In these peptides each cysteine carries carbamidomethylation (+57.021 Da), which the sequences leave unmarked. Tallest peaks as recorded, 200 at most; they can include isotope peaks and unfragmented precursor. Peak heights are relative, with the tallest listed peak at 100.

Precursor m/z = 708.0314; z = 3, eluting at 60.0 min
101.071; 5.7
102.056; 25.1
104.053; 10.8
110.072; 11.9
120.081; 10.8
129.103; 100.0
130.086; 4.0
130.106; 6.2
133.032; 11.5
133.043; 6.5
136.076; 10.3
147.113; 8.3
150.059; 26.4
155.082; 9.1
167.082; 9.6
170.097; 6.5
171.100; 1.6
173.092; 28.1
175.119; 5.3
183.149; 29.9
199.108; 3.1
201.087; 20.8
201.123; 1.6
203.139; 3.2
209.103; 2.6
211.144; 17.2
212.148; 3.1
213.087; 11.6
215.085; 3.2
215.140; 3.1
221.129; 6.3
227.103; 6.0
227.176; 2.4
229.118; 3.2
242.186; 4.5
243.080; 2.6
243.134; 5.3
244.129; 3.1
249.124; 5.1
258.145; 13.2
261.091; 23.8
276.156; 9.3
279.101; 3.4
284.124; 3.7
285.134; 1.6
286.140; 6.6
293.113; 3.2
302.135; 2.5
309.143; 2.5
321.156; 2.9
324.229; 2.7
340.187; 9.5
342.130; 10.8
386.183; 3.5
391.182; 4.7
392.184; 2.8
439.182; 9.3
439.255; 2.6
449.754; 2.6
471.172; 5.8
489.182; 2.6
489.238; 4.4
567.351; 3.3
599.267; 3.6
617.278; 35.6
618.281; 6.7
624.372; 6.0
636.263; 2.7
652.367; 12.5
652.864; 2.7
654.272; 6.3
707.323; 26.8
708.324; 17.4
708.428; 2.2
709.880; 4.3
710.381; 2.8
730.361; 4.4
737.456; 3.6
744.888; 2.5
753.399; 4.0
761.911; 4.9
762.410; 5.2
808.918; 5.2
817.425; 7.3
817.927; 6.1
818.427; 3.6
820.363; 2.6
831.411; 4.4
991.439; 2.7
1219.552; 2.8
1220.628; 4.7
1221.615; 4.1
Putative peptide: DGLKPIIDKPPEDSQPLEM (prob. 0.99)
PTMs: none
Chemical formula: C93H152N22O32S
Backbone bonds with an ion: 9 of 18
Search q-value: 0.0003
Protein: Inter-alpha-trypsin inhibitor heavy chain H1 (ITIH1, A0A9L0S1S1)
Cleavage: one end was not made by the enzyme
Order not fixed by the main ion series: D1-L3, K4-I6, D8-E12, P16-L17
Fragment assignments:
101.07 Q immonium
102.06 E immonium
104.05 M immonium
150.06 y1
199.11 b4-NH3++
258.15 a3
261.09 y2-H2O
279.10 y2
286.14 b3
489.24 y4
624.37 b6
652.37 b12++
652.86 b12++ M+1
709.88 b13++
710.38 b13++ M+1
737.46 b7
744.89 b14-NH3++
753.40 b14++
808.92 b15-NH3++
817.43 b15++
817.93 b15++ M+1
818.43 b15++ M+2

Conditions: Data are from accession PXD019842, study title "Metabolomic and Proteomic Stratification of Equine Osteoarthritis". Species: Equus caballus. Recorded for this sample: material: synovial fluid; extract: ProteoMiner depleted. Digestion: trypsin. Spectrometer: Q Exactive.